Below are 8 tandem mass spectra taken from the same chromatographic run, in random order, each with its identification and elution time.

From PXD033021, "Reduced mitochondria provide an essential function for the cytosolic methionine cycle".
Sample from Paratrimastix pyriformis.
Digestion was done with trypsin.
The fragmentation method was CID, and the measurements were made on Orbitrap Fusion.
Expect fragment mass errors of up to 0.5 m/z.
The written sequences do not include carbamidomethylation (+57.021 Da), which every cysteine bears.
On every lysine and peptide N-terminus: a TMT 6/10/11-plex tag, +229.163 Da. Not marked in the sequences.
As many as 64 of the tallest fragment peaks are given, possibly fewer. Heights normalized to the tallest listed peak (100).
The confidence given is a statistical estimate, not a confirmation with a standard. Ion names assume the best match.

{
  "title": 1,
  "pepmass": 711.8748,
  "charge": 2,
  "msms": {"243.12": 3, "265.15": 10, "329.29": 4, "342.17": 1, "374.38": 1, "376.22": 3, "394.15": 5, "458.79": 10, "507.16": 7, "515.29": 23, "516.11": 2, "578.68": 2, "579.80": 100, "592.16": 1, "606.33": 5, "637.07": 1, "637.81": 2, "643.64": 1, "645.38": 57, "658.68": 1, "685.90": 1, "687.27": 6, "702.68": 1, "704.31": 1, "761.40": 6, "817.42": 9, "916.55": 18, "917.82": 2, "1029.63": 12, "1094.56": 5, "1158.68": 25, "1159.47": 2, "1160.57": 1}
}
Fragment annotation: 265.15 -> y2 +MD, 394.15 -> y3 +E, 507.16 -> y4 +L, 606.33 -> y5 +V, 1094.56 -> y9, 329.29 -> b1 +V, 817.42 -> b5, 916.55 -> b6 +V, 1029.63 -> b7 +L, 1158.68 -> b8 +E, 376.22 -> y3-H2O
Suggested sequence: VPYDIVLEMD - 0.99
RT (min): 162.1

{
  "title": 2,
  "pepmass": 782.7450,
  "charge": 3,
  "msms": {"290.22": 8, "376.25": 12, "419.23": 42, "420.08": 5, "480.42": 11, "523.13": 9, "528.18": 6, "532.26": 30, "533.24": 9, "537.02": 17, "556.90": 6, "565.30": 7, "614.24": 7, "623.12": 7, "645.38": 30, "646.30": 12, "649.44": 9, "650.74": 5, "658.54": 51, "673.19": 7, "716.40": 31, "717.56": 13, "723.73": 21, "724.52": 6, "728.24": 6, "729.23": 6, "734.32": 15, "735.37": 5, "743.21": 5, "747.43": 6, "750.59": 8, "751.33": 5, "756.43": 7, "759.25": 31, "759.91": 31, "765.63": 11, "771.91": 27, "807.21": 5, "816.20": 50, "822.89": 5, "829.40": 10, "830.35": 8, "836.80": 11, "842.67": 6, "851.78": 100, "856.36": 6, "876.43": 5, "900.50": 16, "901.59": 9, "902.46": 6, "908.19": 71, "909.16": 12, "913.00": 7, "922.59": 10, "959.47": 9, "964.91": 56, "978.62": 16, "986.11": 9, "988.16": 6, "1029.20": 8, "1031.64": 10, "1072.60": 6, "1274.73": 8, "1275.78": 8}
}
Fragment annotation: 290.22 -> y2 +DR, 419.23 -> y3 +E, 532.26 -> y4 +L, 645.38 -> y5 +I, 716.40 -> y6 +A, 829.40 -> y7 +L, 900.50 -> y8 +A, 1031.64 -> y9 +M, 1274.73 -> y12 +GDA, 959.47 -> b8, 480.42 -> b8++, 1072.60 -> b9 +I, 537.02 -> b9++, 565.30 -> b10++ +G, 658.54 -> b12++ +DA, 723.73 -> b13++ +M, 759.25 -> b14++ +A, 816.20 -> b15++ +L, 851.78 -> b16++ +A, 908.19 -> b17++ +I, 964.91 -> b18++ +L, 1029.20 -> b19++ +E, 649.44 -> b12-H2O++, 750.59 -> b14-H2O++, 420.08 -> y3 isotope, 533.24 -> y4 isotope, 646.30 -> y5 isotope, 717.56 -> y6 isotope, 1275.78 -> y12 isotope
Suggested sequence: TTLGADNGIGDAMALAILEDR - 0.99
RT (min): 152.9

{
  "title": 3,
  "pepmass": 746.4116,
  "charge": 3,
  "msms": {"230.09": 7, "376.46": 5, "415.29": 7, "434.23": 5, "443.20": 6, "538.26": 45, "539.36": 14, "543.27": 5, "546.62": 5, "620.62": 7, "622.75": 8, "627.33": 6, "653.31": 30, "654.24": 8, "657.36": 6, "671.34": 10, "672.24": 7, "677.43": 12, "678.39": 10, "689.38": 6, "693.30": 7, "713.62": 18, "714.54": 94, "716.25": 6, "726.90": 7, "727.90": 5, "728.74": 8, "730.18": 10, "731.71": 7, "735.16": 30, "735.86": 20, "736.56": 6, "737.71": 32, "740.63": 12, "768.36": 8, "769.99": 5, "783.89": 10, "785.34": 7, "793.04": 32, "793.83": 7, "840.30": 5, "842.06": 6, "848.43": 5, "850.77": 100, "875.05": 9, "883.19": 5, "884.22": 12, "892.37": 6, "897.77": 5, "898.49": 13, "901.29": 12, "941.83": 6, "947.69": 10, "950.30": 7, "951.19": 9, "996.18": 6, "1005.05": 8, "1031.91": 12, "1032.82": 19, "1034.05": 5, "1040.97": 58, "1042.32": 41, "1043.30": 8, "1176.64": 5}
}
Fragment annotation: 538.26 -> y4, 653.31 -> y5 +D, 768.36 -> y6 +D, 677.43 -> y9++ +LKD, 848.43 -> y12++ +ENV, 947.69 -> y14++ +VV, 443.20 -> b2 +NV, 671.34 -> b4 +VE, 785.34 -> b5 +N, 735.16 -> b9++, 793.04 -> b10++ +D, 850.77 -> b11++ +D, 901.29 -> b12++ +T, 1031.91 -> b14++ +VY, 415.29 -> a2, 783.89 -> y11++ or b10-H2O++, 740.63 -> precursor-H2O+++, 539.36 -> y4 isotope
Suggested sequence: NVVENVLKDDDTVYR - 0.99
RT (min): 99.7

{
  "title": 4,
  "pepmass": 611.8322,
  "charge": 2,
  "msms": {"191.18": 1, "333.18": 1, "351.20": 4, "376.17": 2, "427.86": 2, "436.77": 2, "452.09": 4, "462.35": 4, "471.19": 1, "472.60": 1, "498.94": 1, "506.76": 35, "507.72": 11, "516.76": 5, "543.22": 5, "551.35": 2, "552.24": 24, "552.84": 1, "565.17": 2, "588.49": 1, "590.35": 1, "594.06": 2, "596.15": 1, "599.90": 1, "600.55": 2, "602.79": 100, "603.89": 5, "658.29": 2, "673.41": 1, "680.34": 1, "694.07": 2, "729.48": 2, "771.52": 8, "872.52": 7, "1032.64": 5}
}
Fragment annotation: 351.20 -> y3 +CAT, 452.09 -> y4 +T, 565.17 -> y5 +L, 543.22 -> b3 +SLL, 658.29 -> b4 +D, 771.52 -> b5 +L, 872.52 -> b6 +T, 1032.64 -> b7 +C, 602.79 -> precursor-H2O++
Suggested sequence: SLLDLTCAT - 0.99
RT (min): 134.6

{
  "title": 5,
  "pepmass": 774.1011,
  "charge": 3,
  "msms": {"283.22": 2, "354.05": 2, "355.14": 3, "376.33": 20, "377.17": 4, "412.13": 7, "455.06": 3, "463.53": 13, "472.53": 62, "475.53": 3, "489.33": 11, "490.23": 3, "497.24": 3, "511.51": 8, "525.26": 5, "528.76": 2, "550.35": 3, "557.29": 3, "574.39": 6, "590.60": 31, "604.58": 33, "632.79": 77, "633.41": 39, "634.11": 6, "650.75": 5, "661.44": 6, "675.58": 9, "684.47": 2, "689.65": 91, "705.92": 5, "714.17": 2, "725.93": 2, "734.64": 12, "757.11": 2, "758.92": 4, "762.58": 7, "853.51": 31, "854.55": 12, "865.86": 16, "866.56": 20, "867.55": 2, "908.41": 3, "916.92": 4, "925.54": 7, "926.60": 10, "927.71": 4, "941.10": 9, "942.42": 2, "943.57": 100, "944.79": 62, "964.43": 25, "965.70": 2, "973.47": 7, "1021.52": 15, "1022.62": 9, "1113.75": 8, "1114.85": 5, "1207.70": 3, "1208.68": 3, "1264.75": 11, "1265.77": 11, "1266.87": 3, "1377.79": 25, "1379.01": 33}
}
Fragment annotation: 376.33 -> y1 +K, 489.33 -> y2 +L, 590.60 -> y3 +T, 661.44 -> y4 +A, 943.57 -> y7 +PAN, 472.53 -> y7++, 1113.75 -> y9 +GI, 650.75 -> y10++ +W, 734.64 -> y12++ +PA, 853.51 -> b7, 1021.52 -> b9 +PA, 511.51 -> b9++, 1207.70 -> b10 +W, 604.58 -> b10++, 1264.75 -> b11 +G, 632.79 -> b11++, 1377.79 -> b12 +I, 689.65 -> b12++, 865.86 -> b16++, 925.54 -> y7-H2O, 926.60 -> y7-NH3, 574.39 -> b4-H2O, 377.17 -> y1 isotope, 490.23 -> y2 isotope, 854.55 -> b7 isotope, 927.71 -> y7-NH3 isotope, 1022.62 -> b9 isotope, 1114.85 -> y9 isotope, 1208.68 -> b10 isotope, 1265.77 -> b11 isotope
Suggested sequence: AYGAGGFPAWGIPANATLK - 0.99
RT (min): 135.8

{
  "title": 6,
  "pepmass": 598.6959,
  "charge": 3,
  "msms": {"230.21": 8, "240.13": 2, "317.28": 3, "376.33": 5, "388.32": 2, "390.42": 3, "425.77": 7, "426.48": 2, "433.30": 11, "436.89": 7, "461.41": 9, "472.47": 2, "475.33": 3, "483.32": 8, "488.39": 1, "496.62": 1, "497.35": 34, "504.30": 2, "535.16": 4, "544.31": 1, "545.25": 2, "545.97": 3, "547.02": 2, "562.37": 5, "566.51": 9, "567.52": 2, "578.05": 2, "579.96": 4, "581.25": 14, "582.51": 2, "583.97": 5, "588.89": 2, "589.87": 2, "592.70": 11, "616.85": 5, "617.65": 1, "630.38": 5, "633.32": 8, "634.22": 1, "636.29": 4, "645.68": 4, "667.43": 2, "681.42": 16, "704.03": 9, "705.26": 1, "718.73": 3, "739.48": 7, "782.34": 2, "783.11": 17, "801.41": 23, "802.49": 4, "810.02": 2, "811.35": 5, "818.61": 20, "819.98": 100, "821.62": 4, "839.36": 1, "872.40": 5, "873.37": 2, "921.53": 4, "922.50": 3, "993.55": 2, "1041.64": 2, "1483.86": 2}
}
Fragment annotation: 376.33 -> y1 +K, 433.30 -> y2 +G, 562.37 -> y3 +E, 633.32 -> y4 +A, 801.41 -> y6 +PA, 579.96 -> y7++ +K, 630.38 -> y8++ +T, 704.03 -> y9++ +F, 739.48 -> y10++ +A, 535.16 -> b3 +SAF, 636.29 -> b4 +T, 993.55 -> b5 +K, 497.35 -> b5++, 545.97 -> b6++ +P, 581.25 -> b7++ +A, 616.85 -> b8++ +A, 681.42 -> b9++ +E, 592.70 -> precursor-H2O+++, 634.22 -> y4 isotope, 802.49 -> y6 isotope
Suggested sequence: SAFTKPAAEGK - 0.99
RT (min): 65.5

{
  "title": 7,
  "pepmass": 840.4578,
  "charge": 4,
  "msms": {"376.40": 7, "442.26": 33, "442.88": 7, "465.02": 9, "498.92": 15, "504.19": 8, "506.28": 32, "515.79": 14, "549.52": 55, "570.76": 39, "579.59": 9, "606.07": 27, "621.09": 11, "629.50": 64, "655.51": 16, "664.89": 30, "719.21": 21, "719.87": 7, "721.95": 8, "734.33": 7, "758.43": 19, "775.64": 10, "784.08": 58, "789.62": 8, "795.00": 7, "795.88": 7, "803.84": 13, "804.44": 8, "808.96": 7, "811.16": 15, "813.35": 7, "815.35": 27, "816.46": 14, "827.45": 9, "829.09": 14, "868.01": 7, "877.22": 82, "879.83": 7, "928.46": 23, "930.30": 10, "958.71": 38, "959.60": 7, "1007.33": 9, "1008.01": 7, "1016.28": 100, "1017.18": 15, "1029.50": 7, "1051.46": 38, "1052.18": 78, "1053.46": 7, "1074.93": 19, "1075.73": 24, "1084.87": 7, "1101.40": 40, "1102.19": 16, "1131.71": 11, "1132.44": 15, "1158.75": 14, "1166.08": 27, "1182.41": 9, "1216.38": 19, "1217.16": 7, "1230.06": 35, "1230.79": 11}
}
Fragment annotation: 376.40 -> y1 +K, 504.19 -> y2 +Q, 442.26 -> y5++ +NQH, 498.92 -> y6++ +I, 549.52 -> y7++ +T, 606.07 -> y8++ +I, 655.51 -> y9++ +V, 784.08 -> y11++ +EQ, 877.22 -> y12++ +W, 958.71 -> y13++ +Y, 1016.28 -> y14++ +D, 1051.46 -> y15++ +A, 1101.40 -> y16++ +V, 734.33 -> y16+++, 1166.08 -> y17++ +E, 1216.38 -> y18++ +T, 811.16 -> y18+++, 758.43 -> b5, 815.35 -> b6 +G, 928.46 -> b7 +L, 1029.50 -> b8 +T, 1158.75 -> b9 +E, 629.50 -> b10++ +V, 803.84 -> b13++ +ADY, 1074.93 -> b17++, 1131.71 -> b18++ +I, 1182.41 -> b19++ +T, 795.00 -> b13-H2O++, 816.46 -> b6 isotope
Suggested sequence: LSQSLGLTEVADYWEQVITINQHQK - 0.99
RT (min): 165.2

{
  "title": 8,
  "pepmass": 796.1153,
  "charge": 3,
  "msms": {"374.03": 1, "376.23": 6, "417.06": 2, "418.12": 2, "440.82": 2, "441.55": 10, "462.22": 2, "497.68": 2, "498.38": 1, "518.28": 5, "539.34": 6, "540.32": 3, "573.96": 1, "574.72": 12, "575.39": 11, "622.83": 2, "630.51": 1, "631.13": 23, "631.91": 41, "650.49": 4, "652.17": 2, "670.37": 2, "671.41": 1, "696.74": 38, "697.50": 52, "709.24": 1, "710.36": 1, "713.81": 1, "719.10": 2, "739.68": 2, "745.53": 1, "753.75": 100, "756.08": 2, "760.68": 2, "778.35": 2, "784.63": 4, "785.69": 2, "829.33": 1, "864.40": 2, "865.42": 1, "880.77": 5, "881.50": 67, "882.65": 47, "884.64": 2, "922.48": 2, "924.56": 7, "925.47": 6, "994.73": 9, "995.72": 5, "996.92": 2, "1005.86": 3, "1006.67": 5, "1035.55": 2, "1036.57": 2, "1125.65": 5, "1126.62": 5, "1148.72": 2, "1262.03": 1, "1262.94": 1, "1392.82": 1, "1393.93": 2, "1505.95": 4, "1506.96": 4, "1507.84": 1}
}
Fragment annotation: 376.23 -> y1 +K, 539.34 -> y2 +Y, 670.37 -> y3 +M, 784.63 -> y4 +N, 881.50 -> y5 +P, 441.55 -> y5++, 994.73 -> y6 +I, 1125.65 -> y7 +M, 650.49 -> b4, 922.48 -> b7 +SQG, 518.28 -> b8++ +L, 574.72 -> b9++ +L, 631.13 -> b10++ +L, 696.74 -> b11++ +M, 1505.95 -> b12 +I, 753.75 -> b12++, 924.56 -> b15++ +PNM, 540.32 -> y2 isotope, 785.69 -> y4 isotope, 882.65 -> y5 isotope, 995.72 -> y6 isotope, 1506.96 -> b12 isotope
Suggested sequence: TFTASQGLLLMIPNMYK - 0.99
RT (min): 160.6